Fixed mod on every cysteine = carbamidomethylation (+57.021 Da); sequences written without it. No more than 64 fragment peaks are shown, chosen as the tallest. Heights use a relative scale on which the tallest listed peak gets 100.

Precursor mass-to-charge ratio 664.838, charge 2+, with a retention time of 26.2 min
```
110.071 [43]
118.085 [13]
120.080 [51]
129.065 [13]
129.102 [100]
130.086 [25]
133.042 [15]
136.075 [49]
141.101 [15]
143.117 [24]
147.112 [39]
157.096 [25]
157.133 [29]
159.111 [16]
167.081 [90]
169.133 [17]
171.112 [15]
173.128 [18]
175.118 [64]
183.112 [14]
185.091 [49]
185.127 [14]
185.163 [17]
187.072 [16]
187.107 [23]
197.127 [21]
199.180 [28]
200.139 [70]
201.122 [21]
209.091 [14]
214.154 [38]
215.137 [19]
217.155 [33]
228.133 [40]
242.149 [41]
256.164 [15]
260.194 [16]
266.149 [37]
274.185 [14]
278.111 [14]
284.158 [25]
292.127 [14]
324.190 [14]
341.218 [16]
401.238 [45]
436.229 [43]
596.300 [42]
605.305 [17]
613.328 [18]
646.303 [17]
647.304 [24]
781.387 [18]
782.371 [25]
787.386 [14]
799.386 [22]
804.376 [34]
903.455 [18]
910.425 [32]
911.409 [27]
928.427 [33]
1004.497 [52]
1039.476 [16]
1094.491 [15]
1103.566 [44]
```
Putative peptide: QIVSNAGEEPSVV
P(correct): 99%
Formula: C56H93N15O22 | Calculated monoisotopic mass: 1327.6620 Da | Bond coverage: 8 of 12 | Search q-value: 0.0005 | Neutral mass: 1327.661 Da | Termini: one end was not made by the enzyme | Residues whose order the peaks leave open: Q1-I2, S4-N5, G7-E8, P10-S11
Fragment matches:
118.085  y1
214.154  a2
217.155  y2
242.149  b2
266.149  internal-PSV-H2O
284.158  internal-PSV
324.190  b3-NH3
341.218  b3
401.238  y4
596.300  b6-NH3
613.328  b6
781.387  b8-H2O
782.371  b8-NH3
787.386  y8
799.386  b8
910.425  b9-H2O
911.409  b9-NH3
928.427  b9
1094.491  b11-H2O

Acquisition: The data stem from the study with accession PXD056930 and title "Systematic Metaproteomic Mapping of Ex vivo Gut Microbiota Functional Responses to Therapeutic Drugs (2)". Recorded for this sample: organism: human gut metagenome; material: feces (ex vivo cultured gut microbiota). The proteins had been digested by trypsin. Acquisition details: instrument Orbitrap Exploris 480, fragmentation HCD.